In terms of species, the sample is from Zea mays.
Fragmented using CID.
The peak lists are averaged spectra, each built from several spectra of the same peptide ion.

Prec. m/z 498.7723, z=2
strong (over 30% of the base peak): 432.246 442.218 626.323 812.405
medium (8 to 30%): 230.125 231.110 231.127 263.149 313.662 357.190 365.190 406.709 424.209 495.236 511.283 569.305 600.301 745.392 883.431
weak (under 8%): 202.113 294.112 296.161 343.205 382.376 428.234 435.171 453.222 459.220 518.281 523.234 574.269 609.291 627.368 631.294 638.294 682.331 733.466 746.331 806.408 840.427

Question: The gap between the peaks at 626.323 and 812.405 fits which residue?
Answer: The match is tryptophan (W): gap 186.082, residue mass 186.079.

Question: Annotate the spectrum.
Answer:
432.25	y4
569.31	y5 +H
626.32	y6 +G
313.66	y6^2
812.41	y7 +W
406.71	y7^2
883.43	y8 +A
442.22	y8^2
609.29	y6-NH3
343.21	a3
365.19	internal GHAV

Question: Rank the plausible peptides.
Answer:
#1 IAWGHAVSR: 0.99

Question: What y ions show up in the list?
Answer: y4, y5, y6, y7 and y8.